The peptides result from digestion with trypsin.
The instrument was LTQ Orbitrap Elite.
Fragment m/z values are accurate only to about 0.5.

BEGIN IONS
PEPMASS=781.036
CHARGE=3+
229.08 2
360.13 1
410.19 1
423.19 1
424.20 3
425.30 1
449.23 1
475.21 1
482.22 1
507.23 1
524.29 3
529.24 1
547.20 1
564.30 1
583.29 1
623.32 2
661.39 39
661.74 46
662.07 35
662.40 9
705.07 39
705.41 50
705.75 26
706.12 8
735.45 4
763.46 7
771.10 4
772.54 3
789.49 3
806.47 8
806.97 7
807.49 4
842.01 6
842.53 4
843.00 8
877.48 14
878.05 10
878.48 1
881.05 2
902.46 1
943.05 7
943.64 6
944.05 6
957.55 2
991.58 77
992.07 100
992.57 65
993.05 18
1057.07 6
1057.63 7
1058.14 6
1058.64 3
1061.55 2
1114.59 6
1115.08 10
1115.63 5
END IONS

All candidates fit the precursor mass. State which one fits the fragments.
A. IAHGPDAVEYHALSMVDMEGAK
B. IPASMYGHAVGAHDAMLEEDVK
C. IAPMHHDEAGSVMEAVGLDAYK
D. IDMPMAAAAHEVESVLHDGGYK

Answer: D

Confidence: 0.99
Annotated peaks:
m/z 424.20: y4
m/z 425.30: y4 isotope
m/z 661.74: y19^3
m/z 705.41: y20^3
m/z 735.45: y13^2
m/z 771.10: y14^2
m/z 789.49: y7
m/z 806.47: y15^2
m/z 842.01: y16^2
m/z 877.48: y17^2
m/z 943.05: y18^2
m/z 957.55: y9-H2O
m/z 991.58: y19^2
m/z 1057.07: y20^2
m/z 1114.59: y21^2